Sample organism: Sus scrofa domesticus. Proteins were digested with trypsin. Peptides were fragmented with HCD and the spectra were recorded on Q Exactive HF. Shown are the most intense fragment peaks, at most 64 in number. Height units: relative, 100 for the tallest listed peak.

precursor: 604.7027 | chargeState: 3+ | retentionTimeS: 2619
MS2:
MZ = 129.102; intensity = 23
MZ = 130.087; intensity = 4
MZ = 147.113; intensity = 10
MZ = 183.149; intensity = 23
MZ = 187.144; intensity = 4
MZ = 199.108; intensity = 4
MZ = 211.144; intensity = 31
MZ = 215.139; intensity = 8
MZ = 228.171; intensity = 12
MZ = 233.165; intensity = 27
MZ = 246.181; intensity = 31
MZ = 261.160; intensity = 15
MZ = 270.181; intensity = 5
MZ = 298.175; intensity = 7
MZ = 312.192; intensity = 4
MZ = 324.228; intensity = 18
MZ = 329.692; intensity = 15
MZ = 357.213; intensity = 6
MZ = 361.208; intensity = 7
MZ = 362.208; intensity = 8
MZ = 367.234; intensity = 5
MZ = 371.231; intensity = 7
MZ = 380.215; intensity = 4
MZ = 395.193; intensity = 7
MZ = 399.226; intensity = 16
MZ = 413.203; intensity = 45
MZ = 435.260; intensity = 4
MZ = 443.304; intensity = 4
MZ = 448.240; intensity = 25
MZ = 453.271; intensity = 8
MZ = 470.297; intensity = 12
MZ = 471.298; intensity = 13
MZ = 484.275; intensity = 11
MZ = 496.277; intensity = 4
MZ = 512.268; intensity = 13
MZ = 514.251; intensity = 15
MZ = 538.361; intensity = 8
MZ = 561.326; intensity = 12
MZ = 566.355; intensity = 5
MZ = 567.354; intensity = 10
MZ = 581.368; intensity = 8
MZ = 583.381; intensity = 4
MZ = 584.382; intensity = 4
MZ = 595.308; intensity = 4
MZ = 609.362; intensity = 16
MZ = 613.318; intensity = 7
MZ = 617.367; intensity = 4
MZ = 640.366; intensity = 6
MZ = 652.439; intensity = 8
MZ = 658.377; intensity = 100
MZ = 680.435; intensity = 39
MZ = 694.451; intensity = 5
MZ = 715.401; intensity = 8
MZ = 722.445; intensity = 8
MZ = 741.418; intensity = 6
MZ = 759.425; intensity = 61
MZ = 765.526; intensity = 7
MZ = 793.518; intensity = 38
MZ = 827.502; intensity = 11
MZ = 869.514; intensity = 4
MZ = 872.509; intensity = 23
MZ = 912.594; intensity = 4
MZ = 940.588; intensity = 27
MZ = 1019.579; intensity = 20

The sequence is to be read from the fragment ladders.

The 3+ precursor at m/z 604.7027 corresponds to a neutral mass of 1811.086 Da.

Here is the y series, read from the C-terminus and starting from water plus a proton (19.018):
y1 147.113: +128.095 = K
y2 246.181: +99.068 = V
y3 361.208: +115.027 = D
y4 448.240: +87.032 = S
y5 561.326: +113.086 = L/I
y6 658.377: +97.051 = P
y7 759.425: +101.048 = T
y8 872.509: +113.084 = L/I
y9 1019.579: +147.070 = F
Delta mass, final y ion to intact peptide (MH+): 792.51 = a gap, left open

Reading from the N-terminal end, the b series starts at a proton (1.007):
b2 228.171: +227.164 = perhaps K + V (order unknown)
b3 357.213: +129.042 = E
b4 470.297: +113.084 = L/I
b5 567.354: +97.057 = P
b6 680.435: +113.081 = L/I
b7 793.518: +113.083 = L/I
b8 940.588: +147.070 = F

Sequence with mass gaps: [227.164]ELPLLFLTPLSDVK. I and L are not distinguished.

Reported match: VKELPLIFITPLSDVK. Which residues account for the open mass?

227.164: VK, 227.163 by calculation
The peptide's calculated mass is 1811.081 Da.

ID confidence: 0.99
Fragment annotation: y1-H2O at 129.102, y1-NH3 at 130.087, y1 at 147.113, internal-IT-CO at 187.144, internal-TP at 199.108, b2-NH3 at 211.144, internal-IT at 215.139, b2 at 228.171, internal-IF-CO at 233.165, y2 at 246.181, internal-IF at 261.160, internal-PLS at 298.175, internal-ITP at 312.192, internal-LPL at 324.228, y6²⁺ at 329.692, b3 at 357.213, y3 at 361.208, internal-FIT at 362.208, internal-KEL at 371.231, y7²⁺ at 380.215, internal-TPLS at 399.226, internal-PLSD at 413.203, y4 at 448.240, b4-NH3 at 453.271, b4 at 470.297, internal-PLIF at 471.298, internal-PLSDV at 512.268, y5 at 561.326, b5 at 567.354, internal-PLIFI at 584.382, y6-H2O at 640.366, a6 at 652.439, y6 at 658.377, b6 at 680.435, y7-H2O at 741.418, y7 at 759.425, a7 at 765.526, b7 at 793.518, y8 at 872.509, a8 at 912.594, b8 at 940.588, y9 at 1019.579